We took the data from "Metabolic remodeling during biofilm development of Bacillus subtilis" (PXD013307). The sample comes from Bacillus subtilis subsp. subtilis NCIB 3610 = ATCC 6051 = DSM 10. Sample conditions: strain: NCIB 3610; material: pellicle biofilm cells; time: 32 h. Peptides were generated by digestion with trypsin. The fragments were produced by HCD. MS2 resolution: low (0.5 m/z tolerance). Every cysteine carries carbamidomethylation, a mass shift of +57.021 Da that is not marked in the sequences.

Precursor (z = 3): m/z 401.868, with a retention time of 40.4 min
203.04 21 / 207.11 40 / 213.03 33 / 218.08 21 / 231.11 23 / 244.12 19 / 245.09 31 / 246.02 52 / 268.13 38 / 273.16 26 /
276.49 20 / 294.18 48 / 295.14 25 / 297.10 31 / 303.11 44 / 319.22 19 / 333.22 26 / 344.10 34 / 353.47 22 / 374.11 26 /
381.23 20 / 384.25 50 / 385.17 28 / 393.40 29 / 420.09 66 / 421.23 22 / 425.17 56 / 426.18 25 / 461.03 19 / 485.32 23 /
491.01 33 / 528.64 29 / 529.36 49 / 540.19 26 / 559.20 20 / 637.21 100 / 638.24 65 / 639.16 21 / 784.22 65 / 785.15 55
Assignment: FSGKFPDMFK (high, 99%)
Modifications: none
Elemental formula: C58H82N12O14S
Monoisotopic mass: 1202.5794 Da
Backbone bonds with an ion: 8 of 9
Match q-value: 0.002
Protein match: Iron-uptake system-binding protein (feuA, P40409)
Protein positions: 82-91
Measured neutral mass: 1202.582 Da
What each peak is:
ion	m/z
y5	637.21
b4	420.09
y6	784.22
y3	425.17
b9 2+	529.36
y2	294.18
a2	207.11
y3 2+	213.03
y9 2+	528.64
y4	540.19
y8 2+	485.32
b4 iso1	421.23
b7-H2O 2+	381.23
y5 2+	319.22